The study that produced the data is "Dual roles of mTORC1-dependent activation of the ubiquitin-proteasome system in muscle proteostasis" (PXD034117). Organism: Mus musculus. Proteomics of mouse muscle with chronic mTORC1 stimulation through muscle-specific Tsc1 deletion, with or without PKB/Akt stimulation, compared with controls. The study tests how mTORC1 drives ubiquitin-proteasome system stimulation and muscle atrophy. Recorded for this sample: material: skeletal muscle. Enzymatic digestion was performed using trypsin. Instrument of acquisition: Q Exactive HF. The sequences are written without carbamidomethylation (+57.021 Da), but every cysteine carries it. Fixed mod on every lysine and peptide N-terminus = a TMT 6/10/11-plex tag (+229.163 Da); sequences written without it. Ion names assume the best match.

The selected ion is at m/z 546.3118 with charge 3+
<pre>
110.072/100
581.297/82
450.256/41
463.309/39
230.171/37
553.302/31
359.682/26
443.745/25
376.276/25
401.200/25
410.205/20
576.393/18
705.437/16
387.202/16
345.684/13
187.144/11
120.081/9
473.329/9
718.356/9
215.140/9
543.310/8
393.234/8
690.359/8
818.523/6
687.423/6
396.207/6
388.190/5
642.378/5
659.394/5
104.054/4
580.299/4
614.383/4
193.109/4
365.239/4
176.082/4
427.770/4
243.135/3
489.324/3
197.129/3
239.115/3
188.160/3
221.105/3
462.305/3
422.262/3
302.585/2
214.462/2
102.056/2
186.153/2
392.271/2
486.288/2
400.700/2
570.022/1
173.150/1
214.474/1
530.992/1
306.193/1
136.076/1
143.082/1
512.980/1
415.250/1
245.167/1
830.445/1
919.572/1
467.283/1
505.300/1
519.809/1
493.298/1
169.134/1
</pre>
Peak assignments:
m/z 376.276: y1 +K
m/z 463.309: y2 +S
m/z 576.393: y3 +I
m/z 705.437: y4 +E
m/z 818.523: y5 +L
m/z 919.572: y6 +T
m/z 393.234: b1 +Y
m/z 450.256: b2 +G
m/z 581.297: b3 +M
m/z 718.356: b4 +H
m/z 359.682: b4²⁺
m/z 410.205: b5²⁺ +T
m/z 687.423: y4-H2O
m/z 519.809: y7-H2O²⁺
m/z 401.200: b5-H2O²⁺
m/z 365.239: a1
m/z 422.262: a2
m/z 553.302: a3
m/z 690.359: a4
m/z 187.144: int TL-CO
m/z 197.129: int TL-H2O
m/z 215.140: int TL
m/z 221.105: int HT-H2O
m/z 239.115: int HT
m/z 243.135: int LE
m/z 102.056: immonium E
m/z 104.054: immonium M
m/z 110.072: immonium H
m/z 136.076: immonium Y
m/z 230.171: cleaved tag
ID: YGMHTLEISK (prob. 99%)
Intensity explained: 78%
Bonds covered: 9 of 9
Taxon: Mus musculus
Stretches of unproven order: none